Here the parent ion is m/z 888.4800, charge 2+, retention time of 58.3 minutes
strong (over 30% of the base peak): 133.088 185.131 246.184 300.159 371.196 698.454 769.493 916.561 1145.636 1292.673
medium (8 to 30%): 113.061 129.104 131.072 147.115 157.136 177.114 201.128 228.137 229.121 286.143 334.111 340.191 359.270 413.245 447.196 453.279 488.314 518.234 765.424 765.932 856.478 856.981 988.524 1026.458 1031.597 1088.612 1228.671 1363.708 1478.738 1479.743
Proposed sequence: IAIDAM[+15.9949]GGDFAPLEIVK (very strong)
PTMs: oxidation on M6 | Calculated mass: 1774.9175 Da | Intensity explained: 79%
What each peak is:
129.104 → y1-H2O
147.115 → y1
157.136 → a2
185.131 → b2
201.128 → int ID-CO
229.121 → int ID
246.184 → y2
300.159 → int AID
334.111 → int DAM[+15.9949]
340.191 → int PLE
359.270 → y3
371.196 → int AIDA
413.245 → b4
447.196 → int IDAM[+15.9949]
453.279 → int PLEI
488.314 → y4
698.454 → y6
769.493 → y7
856.478 → precursor-CH4SO++
856.981 → precursor-CH4SO++ 13C
916.561 → y8
1031.597 → y9
1088.612 → y10
1145.636 → y11
1228.671 → y12-CH4SO
1292.673 → y12
1363.708 → y13
1478.738 → y14
1479.743 → y14 13C

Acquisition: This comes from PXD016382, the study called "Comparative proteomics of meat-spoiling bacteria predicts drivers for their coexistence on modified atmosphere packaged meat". Sample conditions: material: bacterial cells; medium: meat simulation medium; time: exponential growth phase. Digested with trypsin. Instrument: Q Exactive HF-X, HCD.